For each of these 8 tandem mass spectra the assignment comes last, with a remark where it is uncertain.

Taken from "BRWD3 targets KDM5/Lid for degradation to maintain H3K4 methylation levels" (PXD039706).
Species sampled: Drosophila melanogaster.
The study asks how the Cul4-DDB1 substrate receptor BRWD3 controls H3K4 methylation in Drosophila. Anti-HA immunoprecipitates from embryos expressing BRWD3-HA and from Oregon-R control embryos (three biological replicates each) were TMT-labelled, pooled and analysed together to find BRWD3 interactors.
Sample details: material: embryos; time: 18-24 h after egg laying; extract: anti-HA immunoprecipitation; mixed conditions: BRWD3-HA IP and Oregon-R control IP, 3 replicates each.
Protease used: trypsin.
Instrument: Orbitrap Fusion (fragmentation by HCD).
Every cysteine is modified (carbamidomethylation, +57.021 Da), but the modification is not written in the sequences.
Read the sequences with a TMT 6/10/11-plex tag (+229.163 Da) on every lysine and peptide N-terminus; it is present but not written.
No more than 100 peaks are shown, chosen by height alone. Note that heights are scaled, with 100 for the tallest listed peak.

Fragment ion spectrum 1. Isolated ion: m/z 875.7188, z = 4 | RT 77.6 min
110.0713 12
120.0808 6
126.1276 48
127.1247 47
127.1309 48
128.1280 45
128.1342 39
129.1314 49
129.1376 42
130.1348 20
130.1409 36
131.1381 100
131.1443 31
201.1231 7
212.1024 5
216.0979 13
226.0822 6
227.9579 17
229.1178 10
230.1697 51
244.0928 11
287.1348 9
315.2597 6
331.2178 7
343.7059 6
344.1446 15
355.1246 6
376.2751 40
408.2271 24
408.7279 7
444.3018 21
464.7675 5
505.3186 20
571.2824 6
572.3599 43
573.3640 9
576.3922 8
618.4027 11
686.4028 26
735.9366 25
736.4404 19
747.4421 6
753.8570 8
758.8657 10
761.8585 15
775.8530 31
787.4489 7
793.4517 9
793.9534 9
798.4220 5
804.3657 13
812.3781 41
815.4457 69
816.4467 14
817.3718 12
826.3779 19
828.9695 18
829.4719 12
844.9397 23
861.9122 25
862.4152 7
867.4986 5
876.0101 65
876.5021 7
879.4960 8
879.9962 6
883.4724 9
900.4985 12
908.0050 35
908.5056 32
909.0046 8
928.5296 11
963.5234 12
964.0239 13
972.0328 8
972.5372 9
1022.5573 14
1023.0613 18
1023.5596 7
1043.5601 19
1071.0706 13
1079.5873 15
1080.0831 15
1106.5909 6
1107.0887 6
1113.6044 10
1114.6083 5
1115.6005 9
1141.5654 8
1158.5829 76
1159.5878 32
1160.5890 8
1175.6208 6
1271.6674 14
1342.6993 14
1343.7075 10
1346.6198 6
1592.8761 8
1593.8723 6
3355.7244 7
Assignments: [(376.2751, "y1"), (505.3186, "y2"), (618.4027, "y3"), (747.4421, "y4"), (900.4985, "y5"), (1113.6044, "y7"), (735.9366, "y8^2"), (793.4517, "y9^2"), (828.9695, "y10^2"), (879.4960, "y11^2"), (908.0050, "y12^2"), (972.0328, "y13^2"), (1022.5573, "y14^2"), (1079.5873, "y15^2"), (331.2178, "b1"), (444.3018, "b2"), (572.3599, "b3"), (686.4028, "b4"), (815.4457, "b5"), (928.5296, "b6"), (1043.5601, "b7"), (1158.5829, "b8"), (1271.6674, "b9"), (1342.6993, "b10"), (883.4724, "y5-NH3"), (963.5234, "y13-NH3^2"), (1071.0706, "y15-NH3^2"), (1106.5909, "y16-NH3^2"), (798.4220, "b5-NH3"), (1141.5654, "b8-NH3"), (787.4489, "a5"), (201.1231, "LD-CO internal"), (216.0979, "NT internal"), (226.0822, "NE-H2O internal"), (229.1178, "LD internal"), (244.0928, "NE internal"), (287.1348, "ANT internal"), (344.1446, "LDD internal"), (110.0713, "immonium H"), (230.1697, "whole tag"), (126.1276, "tag reporter"), (127.1247, "tag reporter"), (127.1309, "tag reporter"), (128.1280, "tag reporter"), (128.1342, "tag reporter"), (129.1314, "tag reporter"), (129.1376, "tag reporter"), (130.1348, "tag reporter"), (130.1409, "tag reporter"), (131.1381, "tag reporter"), (131.1443, "tag reporter"), (573.3640, "b3+i"), (736.4404, "y8^2+i"), (793.9534, "y9^2+i"), (816.4467, "b5+i"), (829.4719, "y10^2+i"), (879.9962, "y11^2+i"), (908.5056, "y12^2+i"), (909.0046, "y12^2+2i"), (964.0239, "y13-NH3^2+i"), (972.5372, "y13^2+i"), (1023.0613, "y14^2+i"), (1023.5596, "y14^2+2i"), (1080.0831, "y15^2+i"), (1107.0887, "y16-NH3^2+i"), (1114.6083, "y7+i"), (1159.5878, "b8+i"), (1160.5890, "b8+2i"), (1343.7075, "b10+i")]
Proposed peptide: TLQNELDDLANTQGTADKNVH(+15.99)ELEK, 90%
Modified residues: oxidation on H21; Elemental formula: C140[13C]12H250N37[15N]3O53; Precursor mass error: +1.4 ppm; From protein: Myosin heavy chain, non-muscle (zip, Q99323); Residues: 1592-1616; Order not fixed by the main ion series: N19-V20

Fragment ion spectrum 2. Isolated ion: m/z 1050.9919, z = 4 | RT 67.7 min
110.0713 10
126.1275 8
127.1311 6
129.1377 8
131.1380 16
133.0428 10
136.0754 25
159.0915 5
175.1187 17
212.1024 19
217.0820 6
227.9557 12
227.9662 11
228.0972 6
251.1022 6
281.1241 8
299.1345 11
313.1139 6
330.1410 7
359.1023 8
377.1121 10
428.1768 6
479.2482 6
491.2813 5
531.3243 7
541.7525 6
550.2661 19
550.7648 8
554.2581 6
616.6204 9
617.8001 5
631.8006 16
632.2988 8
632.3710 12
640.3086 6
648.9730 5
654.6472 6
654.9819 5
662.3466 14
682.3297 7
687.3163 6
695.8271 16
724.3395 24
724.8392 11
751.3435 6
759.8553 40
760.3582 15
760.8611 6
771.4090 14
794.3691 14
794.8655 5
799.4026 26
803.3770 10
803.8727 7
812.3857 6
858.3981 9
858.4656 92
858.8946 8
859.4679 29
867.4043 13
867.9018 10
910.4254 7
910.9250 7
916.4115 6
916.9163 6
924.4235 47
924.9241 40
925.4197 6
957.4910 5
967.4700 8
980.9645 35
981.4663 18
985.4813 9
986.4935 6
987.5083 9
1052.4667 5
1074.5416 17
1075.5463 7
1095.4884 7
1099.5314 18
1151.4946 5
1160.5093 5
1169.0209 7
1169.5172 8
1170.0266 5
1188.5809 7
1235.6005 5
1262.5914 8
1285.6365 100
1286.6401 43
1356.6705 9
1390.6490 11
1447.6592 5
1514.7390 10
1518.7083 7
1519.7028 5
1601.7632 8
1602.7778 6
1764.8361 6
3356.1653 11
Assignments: [(175.1187, "y1"), (531.3243, "y5"), (632.3710, "y6"), (858.4656, "y8"), (987.5083, "y9"), (1074.5416, "y10"), (1188.5809, "y11"), (1285.6365, "y12"), (1356.6705, "y13"), (1514.7390, "y15"), (1601.7632, "y16"), (1764.8361, "y17"), (491.2813, "b2"), (662.3466, "b4"), (799.4026, "b5"), (985.4813, "b6"), (1099.5314, "b7"), (550.2661, "b7^2"), (1262.5914, "b8"), (631.8006, "b8^2"), (1390.6490, "b9"), (695.8271, "b9^2"), (1447.6592, "b10"), (724.3395, "b10^2"), (1518.7083, "b11"), (759.8553, "b11^2"), (803.3770, "b12^2"), (867.4043, "b13^2"), (924.4235, "b14^2"), (980.9645, "b15^2"), (1169.0209, "b18^2"), (967.4700, "b6-H2O"), (541.7525, "b7-NH3^2"), (687.3163, "b9-NH3^2"), (751.3435, "b11-NH3^2"), (794.3691, "b12-H2O^2"), (858.3981, "b13-H2O^2"), (1095.4884, "b17-H2O^2"), (1160.5093, "b18-NH3^2"), (771.4090, "a5"), (957.4910, "a6"), (212.1024, "PN internal"), (217.0820, "SE internal"), (251.1022, "YS internal"), (281.1241, "PNS-H2O internal"), (299.1345, "PNS internal"), (330.1410, "SQN internal"), (359.1023, "CSE-H2O internal"), (377.1121, "CSE internal"), (428.1768, "PNSE internal"), (110.0713, "immonium H"), (133.0428, "immonium C(cam)"), (136.0754, "immonium Y"), (159.0915, "immonium W"), (126.1275, "tag reporter"), (127.1311, "tag reporter"), (129.1377, "tag reporter"), (131.1380, "tag reporter"), (550.7648, "b7^2+i"), (632.2988, "b8^2+i"), (724.8392, "b10^2+i"), (760.3582, "b11^2+i"), (760.8611, "b11^2+2i"), (794.8655, "b12-H2O^2+i"), (803.8727, "b12^2+i"), (858.8946, "b13-H2O^2+i"), (859.4679, "y8+i"), (867.9018, "b13^2+i"), (924.9241, "b14^2+i"), (925.4197, "b14^2+2i"), (981.4663, "b15^2+i"), (1075.5463, "y10+i"), (1169.5172, "b18^2+i"), (1170.0266, "b18^2+2i"), (1286.6401, "y12+i"), (1519.7028, "b11+i"), (1602.7778, "y16+i")]
Proposed peptide: NFGNHWNYQGASQNLCSEVYSGTAPNSEPETSAVVR with an M+1 precursor, 99%
Modified residues: only the fixed ones; Elemental formula: C177[13C]4H268N51[15N]O62S; Order not fixed by the main ion series: N1-F2, G3-N4, C16-E18, G22-T23, P29-E30, S32-V35

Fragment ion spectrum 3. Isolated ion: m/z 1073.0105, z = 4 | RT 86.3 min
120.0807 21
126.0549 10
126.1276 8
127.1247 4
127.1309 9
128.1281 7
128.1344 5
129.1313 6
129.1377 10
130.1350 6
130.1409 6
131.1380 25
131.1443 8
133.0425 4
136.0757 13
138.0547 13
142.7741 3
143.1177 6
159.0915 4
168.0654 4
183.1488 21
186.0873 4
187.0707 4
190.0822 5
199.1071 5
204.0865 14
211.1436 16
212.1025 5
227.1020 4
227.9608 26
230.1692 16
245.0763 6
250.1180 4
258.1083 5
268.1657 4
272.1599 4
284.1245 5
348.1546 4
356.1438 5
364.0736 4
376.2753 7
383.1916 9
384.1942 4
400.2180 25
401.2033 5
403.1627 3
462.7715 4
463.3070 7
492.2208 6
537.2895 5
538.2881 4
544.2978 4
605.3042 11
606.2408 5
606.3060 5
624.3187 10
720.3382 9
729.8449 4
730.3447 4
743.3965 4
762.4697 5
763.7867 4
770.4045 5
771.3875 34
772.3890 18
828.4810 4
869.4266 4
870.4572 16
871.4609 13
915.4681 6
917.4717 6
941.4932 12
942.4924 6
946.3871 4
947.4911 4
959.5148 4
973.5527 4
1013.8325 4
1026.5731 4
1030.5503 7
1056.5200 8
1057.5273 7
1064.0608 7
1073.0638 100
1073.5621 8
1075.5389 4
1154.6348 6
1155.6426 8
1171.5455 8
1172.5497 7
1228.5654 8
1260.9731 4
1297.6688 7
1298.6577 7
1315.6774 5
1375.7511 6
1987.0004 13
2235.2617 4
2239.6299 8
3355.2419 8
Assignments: [(190.0822, "y2"), (400.2180, "y4"), (537.2895, "b3"), (624.3187, "b4"), (771.3875, "b5"), (870.4572, "b6"), (941.4932, "b7"), (1056.5200, "b8"), (1171.5455, "b9"), (1228.5654, "b10"), (383.1916, "y4-NH3"), (743.3965, "a5"), (258.1083, "EGA internal"), (268.1657, "PIG internal"), (284.1245, "PEG internal"), (492.2208, "PEGAH internal"), (605.3042, "PEGAHL internal"), (120.0807, "immonium F"), (136.0757, "immonium Y"), (230.1692, "whole tag"), (126.1276, "tag reporter"), (127.1247, "tag reporter"), (127.1309, "tag reporter"), (128.1281, "tag reporter"), (128.1344, "tag reporter"), (129.1313, "tag reporter"), (129.1377, "tag reporter"), (130.1350, "tag reporter"), (130.1409, "tag reporter"), (131.1380, "tag reporter"), (131.1443, "tag reporter"), (384.1942, "y4-NH3+i"), (538.2881, "b3+i"), (606.3060, "PEGAHL internal+i"), (772.3890, "b5+i"), (871.4609, "b6+i"), (942.4924, "b7+i"), (1057.5273, "b8+i"), (1172.5497, "b9+i")]
Proposed peptide: GSYSFVADDGQTYTVNYIADENGFQPEGAHLPNVPIGN with an M+3 precursor, 45%; else GSYSFVADDGQTYTVNYIADEN(+0.98)GFQPEGAHLPNVPIGN with an M+2 precursor, 20%; else GSYSFVADDGQTYTVNYIADENGFQPEGAHLPN(+0.98)VPIGN with an M+2 precursor, 15%
The extra dalton could be deamidation or an isotope peak.

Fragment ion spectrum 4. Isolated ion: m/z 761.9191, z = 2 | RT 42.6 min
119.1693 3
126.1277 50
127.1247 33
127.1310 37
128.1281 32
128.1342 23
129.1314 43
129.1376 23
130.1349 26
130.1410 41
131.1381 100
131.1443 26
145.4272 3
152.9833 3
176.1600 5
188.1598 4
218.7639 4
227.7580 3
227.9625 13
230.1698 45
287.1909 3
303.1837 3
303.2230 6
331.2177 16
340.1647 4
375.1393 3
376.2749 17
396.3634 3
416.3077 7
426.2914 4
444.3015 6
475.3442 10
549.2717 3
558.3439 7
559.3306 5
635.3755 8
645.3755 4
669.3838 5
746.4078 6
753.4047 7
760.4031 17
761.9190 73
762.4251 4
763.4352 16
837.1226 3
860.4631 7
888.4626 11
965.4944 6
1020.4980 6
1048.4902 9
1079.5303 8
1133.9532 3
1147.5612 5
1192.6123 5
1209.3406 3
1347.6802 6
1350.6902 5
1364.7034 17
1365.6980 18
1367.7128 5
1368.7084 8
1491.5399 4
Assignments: [(376.2749, "y1"), (475.3442, "y2"), (635.3755, "y3"), (965.4944, "y6"), (1079.5303, "y7"), (1192.6123, "y8"), (331.2177, "b1"), (444.3015, "b2"), (558.3439, "b3"), (645.3755, "b4"), (888.4626, "b6"), (1048.4902, "b7"), (1147.5612, "b8"), (746.4078, "y4-H2O"), (426.2914, "b2-H2O"), (303.2230, "a1"), (416.3077, "a2"), (860.4631, "a6"), (1020.4980, "a7"), (753.4047, "p-NH3^2"), (761.9190, "p^2"), (230.1698, "whole tag"), (126.1277, "tag reporter"), (127.1247, "tag reporter"), (127.1310, "tag reporter"), (128.1281, "tag reporter"), (128.1342, "tag reporter"), (129.1314, "tag reporter"), (129.1376, "tag reporter"), (130.1349, "tag reporter"), (130.1410, "tag reporter"), (131.1381, "tag reporter"), (131.1443, "tag reporter"), (762.4251, "p^2+i")]
Proposed peptide: TINSNQ(+0.98)CVK, 55%; else TINSN(+0.98)QCVK, 40%
The doubt is over which residue is modified.
From protein: Large ribosomal subunit protein uL6 (RpL9, P50882); Residues: 3-11

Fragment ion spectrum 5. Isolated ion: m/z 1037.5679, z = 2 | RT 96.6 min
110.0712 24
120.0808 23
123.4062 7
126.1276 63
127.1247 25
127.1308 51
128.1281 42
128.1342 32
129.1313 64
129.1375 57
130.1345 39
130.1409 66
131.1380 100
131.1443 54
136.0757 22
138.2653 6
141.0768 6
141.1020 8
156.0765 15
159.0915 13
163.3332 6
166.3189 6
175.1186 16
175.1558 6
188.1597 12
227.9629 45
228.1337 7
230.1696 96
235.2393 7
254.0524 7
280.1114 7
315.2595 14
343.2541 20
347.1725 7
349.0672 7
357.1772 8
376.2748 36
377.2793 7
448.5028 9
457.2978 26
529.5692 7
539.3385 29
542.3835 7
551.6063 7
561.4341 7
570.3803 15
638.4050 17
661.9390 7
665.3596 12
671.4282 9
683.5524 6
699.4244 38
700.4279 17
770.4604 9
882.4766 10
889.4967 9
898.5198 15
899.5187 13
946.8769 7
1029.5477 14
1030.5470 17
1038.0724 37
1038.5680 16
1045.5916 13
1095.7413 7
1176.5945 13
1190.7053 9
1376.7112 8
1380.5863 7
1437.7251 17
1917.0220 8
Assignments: [(376.2748, "y1"), (539.3385, "y2"), (638.4050, "y3"), (882.4766, "y5"), (1029.5477, "y6"), (343.2541, "b1"), (457.2978, "b2"), (570.3803, "b3"), (699.4244, "b4"), (770.4604, "b5"), (898.5198, "b6"), (1045.5916, "b7"), (315.2595, "a1"), (542.3835, "a3"), (671.4282, "a4"), (228.1337, "NI internal"), (347.1725, "AQF internal"), (357.1772, "NIE internal"), (120.0808, "immonium F"), (136.0757, "immonium Y"), (230.1696, "whole tag"), (126.1276, "tag reporter"), (127.1247, "tag reporter"), (127.1308, "tag reporter"), (128.1281, "tag reporter"), (128.1342, "tag reporter"), (129.1313, "tag reporter"), (129.1375, "tag reporter"), (130.1345, "tag reporter"), (130.1409, "tag reporter"), (131.1380, "tag reporter"), (131.1443, "tag reporter"), (377.2793, "y1+i"), (700.4279, "b4+i"), (899.5187, "b6+i"), (1030.5470, "y6+i")]
Proposed peptide: LNIEAQFFEDVYK, 99%
Modified residues: only the fixed ones; Elemental formula: C92[13C]8H150N18[15N]2O27; Precursor mass error: +1.2 ppm; From protein: Nucleosome assembly protein NAP-1 (Nap1, Q24150); Residues: 68-80; Order not fixed by the main ion series: E9-D10

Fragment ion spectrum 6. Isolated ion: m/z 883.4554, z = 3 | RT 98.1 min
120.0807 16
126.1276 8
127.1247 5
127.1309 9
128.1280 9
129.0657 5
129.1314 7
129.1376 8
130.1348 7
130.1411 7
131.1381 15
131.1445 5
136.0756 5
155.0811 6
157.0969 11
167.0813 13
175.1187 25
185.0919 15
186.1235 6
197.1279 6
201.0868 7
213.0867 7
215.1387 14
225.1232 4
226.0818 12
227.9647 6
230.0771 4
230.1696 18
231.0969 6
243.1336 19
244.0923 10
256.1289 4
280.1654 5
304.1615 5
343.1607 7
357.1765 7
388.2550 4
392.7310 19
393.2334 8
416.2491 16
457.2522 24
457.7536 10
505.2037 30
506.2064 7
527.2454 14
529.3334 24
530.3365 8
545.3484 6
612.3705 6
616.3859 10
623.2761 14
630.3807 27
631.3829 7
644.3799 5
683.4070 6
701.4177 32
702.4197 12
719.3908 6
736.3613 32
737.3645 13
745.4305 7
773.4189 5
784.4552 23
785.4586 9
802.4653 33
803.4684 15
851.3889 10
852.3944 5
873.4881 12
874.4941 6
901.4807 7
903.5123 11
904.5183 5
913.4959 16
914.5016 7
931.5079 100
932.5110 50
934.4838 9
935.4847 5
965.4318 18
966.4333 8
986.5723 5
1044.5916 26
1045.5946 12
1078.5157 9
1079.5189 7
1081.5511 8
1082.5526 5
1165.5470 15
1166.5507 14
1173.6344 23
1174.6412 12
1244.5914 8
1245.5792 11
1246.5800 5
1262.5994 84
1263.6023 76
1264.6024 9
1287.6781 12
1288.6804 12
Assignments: [(175.1187, "y1"), (304.1615, "y2"), (623.2761, "y4"), (736.3613, "y5"), (851.3889, "y6"), (965.4318, "y7"), (1078.5157, "y8"), (1165.5470, "y9"), (1262.5994, "y10"), (416.2491, "b1"), (529.3334, "b2"), (630.3807, "b3"), (701.4177, "b4"), (802.4653, "b5"), (931.5079, "b6"), (1044.5916, "b7"), (1173.6344, "b8"), (1287.6781, "b9"), (505.2037, "y3-NH3"), (1244.5914, "y10-H2O"), (1245.5792, "y10-NH3"), (612.3705, "b3-H2O"), (683.4070, "b4-H2O"), (784.4552, "b5-H2O"), (913.4959, "b6-H2O"), (388.2550, "a1"), (903.5123, "a6"), (157.0969, "PS-CO internal"), (167.0813, "PS-H2O internal"), (185.0919, "PS internal"), (197.1279, "VP internal"), (213.0867, "TE-H2O internal"), (215.1387, "LT internal"), (225.1232, "EL-H2O internal"), (226.0818, "EN-H2O internal"), (230.0771, "ND internal"), (231.0969, "TE internal"), (243.1336, "EL internal"), (244.0923, "EN internal"), (343.1607, "ENV internal"), (357.1765, "LEN internal"), (527.2454, "PSLND internal"), (230.1696, "whole tag"), (126.1276, "tag reporter"), (127.1247, "tag reporter"), (127.1309, "tag reporter"), (128.1280, "tag reporter"), (129.1314, "tag reporter"), (129.1376, "tag reporter"), (130.1348, "tag reporter"), (130.1411, "tag reporter"), (131.1381, "tag reporter"), (131.1445, "tag reporter"), (506.2064, "y3-NH3+i"), (530.3365, "b2+i"), (631.3829, "b3+i"), (702.4197, "b4+i"), (737.3645, "y5+i"), (785.4586, "b5-H2O+i"), (803.4684, "b5+i"), (852.3944, "y6+i"), (904.5183, "a6+i"), (914.5016, "b6-H2O+i"), (932.5110, "b6+i"), (966.4333, "y7+i"), (1045.5946, "b7+i"), (1079.5189, "y8+i"), (1166.5507, "y9+i"), (1174.6412, "b8+i"), (1246.5800, "y10-NH3+i"), (1263.6023, "y10+i"), (1264.6024, "y10+2i"), (1288.6804, "b9+i")]
Proposed peptide: WLTATELENVPSLNDITW(+31.99)ER, 90%
Modified residues: dioxidation on W18; Elemental formula: C115[13C]4H183N28[15N]O39; Precursor mass error: +4.2 ppm; Order not fixed by the main ion series: T17-W18

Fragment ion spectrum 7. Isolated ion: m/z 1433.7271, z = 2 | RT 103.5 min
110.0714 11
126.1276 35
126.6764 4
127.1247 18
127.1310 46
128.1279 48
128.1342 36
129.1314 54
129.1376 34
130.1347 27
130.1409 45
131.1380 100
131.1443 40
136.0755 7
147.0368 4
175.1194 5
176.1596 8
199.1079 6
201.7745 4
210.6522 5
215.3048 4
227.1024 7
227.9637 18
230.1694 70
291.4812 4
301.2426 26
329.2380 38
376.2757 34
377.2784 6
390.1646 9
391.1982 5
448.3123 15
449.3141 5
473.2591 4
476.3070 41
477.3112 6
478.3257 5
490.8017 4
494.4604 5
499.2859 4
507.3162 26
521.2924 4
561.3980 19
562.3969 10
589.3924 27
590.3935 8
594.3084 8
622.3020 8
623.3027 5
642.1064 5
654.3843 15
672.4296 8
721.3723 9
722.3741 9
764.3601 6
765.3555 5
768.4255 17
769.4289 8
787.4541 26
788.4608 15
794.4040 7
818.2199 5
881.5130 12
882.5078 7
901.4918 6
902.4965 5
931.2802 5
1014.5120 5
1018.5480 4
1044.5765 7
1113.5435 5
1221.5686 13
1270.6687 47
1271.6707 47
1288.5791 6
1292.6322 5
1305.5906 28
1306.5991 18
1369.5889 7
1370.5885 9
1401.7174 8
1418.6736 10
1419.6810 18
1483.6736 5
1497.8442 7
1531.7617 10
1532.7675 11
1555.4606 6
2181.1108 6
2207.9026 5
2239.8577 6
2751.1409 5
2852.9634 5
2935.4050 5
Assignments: [(376.2757, "y1"), (507.3162, "y2"), (654.3843, "y3"), (768.4255, "y4"), (881.5130, "y5"), (1044.5765, "y6"), (1270.6687, "y8"), (329.2380, "b1"), (476.3070, "b2"), (589.3924, "b3"), (1369.5889, "b9"), (672.4296, "b4-CH4SO"), (787.4541, "b5-CH4SO"), (901.4918, "b6-CH4SO"), (1305.5906, "b9-CH4SO"), (1418.6736, "b10-CH4SO"), (1531.7617, "b11-CH4SO"), (301.2426, "a1"), (448.3123, "a2"), (561.3980, "a3"), (199.1079, "PE-CO internal"), (227.1024, "PE internal"), (390.1646, "PEY internal"), (391.1982, "YLN internal"), (764.3601, "PEYLNF internal"), (136.0755, "immonium Y"), (230.1694, "whole tag"), (126.1276, "tag reporter"), (127.1247, "tag reporter"), (127.1310, "tag reporter"), (128.1279, "tag reporter"), (128.1342, "tag reporter"), (129.1314, "tag reporter"), (129.1376, "tag reporter"), (130.1347, "tag reporter"), (130.1409, "tag reporter"), (131.1380, "tag reporter"), (131.1443, "tag reporter"), (377.2784, "y1+i"), (449.3141, "a2+i"), (477.3112, "b2+i"), (562.3969, "a3+i"), (590.3935, "b3+i"), (769.4289, "y4+i"), (788.4608, "b5-CH4SO+i"), (902.4965, "b6-CH4SO+i"), (1271.6707, "y8+i"), (1306.5991, "b9-CH4SO+i"), (1370.5885, "b9+i"), (1419.6810, "b10-CH4SO+i"), (1532.7675, "b11-CH4SO+i")]
Proposed peptide: VFIM(+15.99)DNCEDLIPEYLNFMK with an M+1 precursor, 50%; else VFIM(+15.99)DN(+0.98)CEDLIPEYLNFMK, 40%
The extra dalton could be deamidation or an isotope peak.
From protein: Heat shock protein 83 (Hsp83, P02828); Residues: 353-371

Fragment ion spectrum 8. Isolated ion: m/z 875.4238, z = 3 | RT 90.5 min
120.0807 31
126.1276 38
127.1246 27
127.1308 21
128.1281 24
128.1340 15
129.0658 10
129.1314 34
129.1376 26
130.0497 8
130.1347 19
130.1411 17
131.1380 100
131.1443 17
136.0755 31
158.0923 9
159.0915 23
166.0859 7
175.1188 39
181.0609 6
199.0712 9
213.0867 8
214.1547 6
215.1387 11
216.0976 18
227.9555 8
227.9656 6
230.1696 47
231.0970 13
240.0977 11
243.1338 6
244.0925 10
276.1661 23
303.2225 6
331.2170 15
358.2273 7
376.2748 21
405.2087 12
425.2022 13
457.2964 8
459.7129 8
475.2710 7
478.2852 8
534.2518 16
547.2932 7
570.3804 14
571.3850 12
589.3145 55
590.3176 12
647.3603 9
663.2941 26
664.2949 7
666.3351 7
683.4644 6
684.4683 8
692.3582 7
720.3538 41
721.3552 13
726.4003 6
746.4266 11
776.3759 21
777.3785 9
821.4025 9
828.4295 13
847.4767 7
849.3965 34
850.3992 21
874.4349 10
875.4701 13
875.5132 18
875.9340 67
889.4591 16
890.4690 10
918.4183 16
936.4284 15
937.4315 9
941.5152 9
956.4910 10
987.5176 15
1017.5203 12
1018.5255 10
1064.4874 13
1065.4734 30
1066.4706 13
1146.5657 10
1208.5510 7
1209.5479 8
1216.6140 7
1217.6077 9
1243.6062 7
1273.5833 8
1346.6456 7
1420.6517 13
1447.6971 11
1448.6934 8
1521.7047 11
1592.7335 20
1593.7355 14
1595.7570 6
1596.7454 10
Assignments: [(175.1188, "y1"), (276.1661, "y2"), (405.2087, "y3"), (534.2518, "y4"), (663.2941, "y5"), (776.3759, "y6"), (889.4591, "y7"), (1017.5203, "y8"), (1146.5657, "y9"), (1217.6077, "y10"), (1346.6456, "y11"), (1447.6971, "y12"), (475.2710, "b3"), (589.3145, "b4"), (720.3538, "b5"), (849.3965, "b6"), (936.4284, "b7"), (1064.4874, "b8"), (158.0923, "y1-NH3"), (918.4183, "b7-H2O"), (692.3582, "a5"), (821.4025, "a6"), (230.1696, "whole tag"), (126.1276, "tag reporter"), (127.1246, "tag reporter"), (127.1308, "tag reporter"), (128.1281, "tag reporter"), (128.1340, "tag reporter"), (129.1314, "tag reporter"), (129.1376, "tag reporter"), (130.1347, "tag reporter"), (130.1411, "tag reporter"), (131.1380, "tag reporter"), (131.1443, "tag reporter"), (590.3176, "b4+i"), (664.2949, "y5+i"), (721.3552, "b5+i"), (777.3785, "y6+i"), (850.3992, "b6+i"), (890.4690, "y7+i"), (937.4315, "b7+i"), (1018.5255, "y8+i"), (1448.6934, "y12+i")]
Proposed peptide: SASNMESQLTEAQ(+0.98)QLLEEETR, 95%
Modified residues: deamidation on Q13; Elemental formula: C104[13C]4H179N28[15N]O44S; Precursor mass error: +0.4 ppm; Order not fixed by the main ion series: S1-S3